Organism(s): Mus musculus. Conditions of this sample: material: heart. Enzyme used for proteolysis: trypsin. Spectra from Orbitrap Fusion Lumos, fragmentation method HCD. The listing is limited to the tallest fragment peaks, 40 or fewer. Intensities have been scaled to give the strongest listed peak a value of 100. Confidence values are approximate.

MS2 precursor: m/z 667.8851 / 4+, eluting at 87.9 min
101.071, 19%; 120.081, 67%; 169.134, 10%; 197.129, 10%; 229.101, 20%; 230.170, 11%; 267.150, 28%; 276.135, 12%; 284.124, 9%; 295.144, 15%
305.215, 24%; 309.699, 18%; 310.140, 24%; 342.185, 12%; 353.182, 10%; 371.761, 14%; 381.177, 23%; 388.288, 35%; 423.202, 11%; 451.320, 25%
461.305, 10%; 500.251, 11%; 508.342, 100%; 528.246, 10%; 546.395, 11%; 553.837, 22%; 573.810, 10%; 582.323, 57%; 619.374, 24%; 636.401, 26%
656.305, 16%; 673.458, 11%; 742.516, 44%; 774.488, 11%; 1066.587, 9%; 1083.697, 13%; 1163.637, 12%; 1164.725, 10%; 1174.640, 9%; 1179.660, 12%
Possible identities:
1) FFQPVLK[TMTpro]PMLPPDAFQGK[TMTpro], probability 0.90
Mods: a TMTpro tag on K7 and a TMTpro tag on K18
Molecular formula: C116[13C]14H200N24[15N]4O29S
Theoretical neutral mass: 2667.5108 Da
Matched intensity: 77%
Bond coverage: 7 of 17
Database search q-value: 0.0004
From protein: 2,4-dienoyl-CoA reductase [(3E)-enoyl-CoA-producing], mitochondrial (Decr1, Q9CQ62)
Measured neutral mass: 2667.511 Da
Fragment assignments: {"imm(Q)": 101.071, "imm(F)": 120.081, "int. PV-28": 169.134, "int. PV": 197.129, "int. PM": 229.101, "a2": 267.150, "int. FQ": 276.135, "int. PDA": 284.124, "b2": 295.144, "intact tag": 305.215, "int. PPD": 310.140, "int. PML": 342.185, "int. PPDA": 381.177, "b3": 423.202, "y1": 451.320, "y2": 508.342, "int. PPDAF": 528.246, "int. LK[TMTpro]": 546.395, "y8-17(2+)": 573.810, "y8(2+)": 582.323, "y3-17": 619.374, "y3": 636.401, "int. PPDAFQ": 656.305, "int. PVLK[TMTpro]": 742.516, "int. LK[TMTpro]PM": 774.488, "y7": 1066.587, "y8": 1163.637}